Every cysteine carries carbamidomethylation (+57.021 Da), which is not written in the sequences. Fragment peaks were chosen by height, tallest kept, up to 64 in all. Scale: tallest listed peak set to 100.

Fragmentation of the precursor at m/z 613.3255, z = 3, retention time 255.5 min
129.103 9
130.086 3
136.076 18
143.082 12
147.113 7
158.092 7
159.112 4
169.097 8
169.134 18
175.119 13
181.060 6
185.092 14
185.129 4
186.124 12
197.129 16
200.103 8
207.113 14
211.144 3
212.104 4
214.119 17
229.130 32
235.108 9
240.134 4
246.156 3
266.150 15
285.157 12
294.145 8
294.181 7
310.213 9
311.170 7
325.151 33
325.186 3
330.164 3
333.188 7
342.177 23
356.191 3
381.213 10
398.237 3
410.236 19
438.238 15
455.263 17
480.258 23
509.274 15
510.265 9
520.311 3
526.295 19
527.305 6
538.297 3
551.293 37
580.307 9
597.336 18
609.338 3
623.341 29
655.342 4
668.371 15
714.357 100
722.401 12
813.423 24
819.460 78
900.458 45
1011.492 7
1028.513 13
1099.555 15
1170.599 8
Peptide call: (+43.01)-RLAAAAAAAQSVYAFSAR
Confidence: very strong
Molecular formula: C80H128N26O24
Monoisotopic mass: 1836.9595 Da
Mass error: -2.6 ppm
Explained intensity: 49%
Backbone bonds with an ion: 11 of 17
From protein: Glutathione peroxidase 1 (GPX1, P07203)
Protein positions: 5-22
Taxon: Homo sapiens
Measured neutral mass: 1836.955 Da
Explained peaks: 714.357: y6 | 900.458: y8 | 551.293: y5 | 229.130: y2-NH3 | 813.423: y7 | 342.177: internal-AAAQ | 480.258: y4 | 136.076: imm(Y) | 214.119: internal-AAA | 1099.555: y10 | 207.113: internal-YA-CO | 1028.513: y9 | 175.119: y1 | 285.157: internal-AAAA | 143.082: internal-AA | 722.401: b8-NH3 | 235.108: internal-YA | 200.103: internal-AQ | 1170.599: y11 | 333.188: y3 | 158.092: y1-NH3 | 1011.492: y9-NH3 | 185.129: internal-LA | 246.156: y2

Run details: Sample source (organism): Homo sapiens. Recorded for this sample: material: colon mucosa biopsy (sigmoid); clinical group: healthy control; method: nanoLC C18, Q Exactive Plus, positive DDA, label-free. Fragmented by HCD.